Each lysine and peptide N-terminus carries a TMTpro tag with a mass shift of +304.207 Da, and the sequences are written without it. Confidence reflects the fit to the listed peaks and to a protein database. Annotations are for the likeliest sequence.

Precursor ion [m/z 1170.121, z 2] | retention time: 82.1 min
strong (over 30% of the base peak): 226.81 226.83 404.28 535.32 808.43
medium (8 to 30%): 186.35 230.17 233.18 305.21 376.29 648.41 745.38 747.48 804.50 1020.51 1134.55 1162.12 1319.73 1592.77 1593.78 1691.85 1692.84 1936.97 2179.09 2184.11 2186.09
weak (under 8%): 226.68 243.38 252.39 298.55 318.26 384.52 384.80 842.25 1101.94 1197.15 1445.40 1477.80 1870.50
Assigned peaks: 808.43: y7, 1020.51: y9, 1134.55: y10, 1592.77: y15, 1691.85: y16, 404.28: b1, 535.32: b2, 648.41: b3, 747.48: b4, 804.50: b5, 1319.73: b10, 376.29: a1, 305.21: tag ion, 1692.84: y16 M+1
Best match: VMLVGSSNLNPDTLQGSFR
Assignment confidence: 0.90
Close rivals: none
Molecular formula: C95[13C]7H168N26[15N]2O32S
Theoretical neutral mass: 2338.2276 Da
Explained intensity: 43%
Cleavages seen: 8 of 18
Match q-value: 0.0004
Source protein: PLD phosphodiesterase domain-containing protein (Bd3603, Q6MHE6)
Protein positions: 594-612
Organism: Bdellovibrio bacteriovorus
Observed mass: 2338.227 Da

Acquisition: organism=Bdellovibrio bacteriovorus HD100. Sample details: strain: HD100 and K-12 MG1655; material: cell pellet; genotype: wild type; medium: Ca/HEPES buffer. Enzymatic digestion was performed using trypsin. The data come from Orbitrap Fusion Lumos.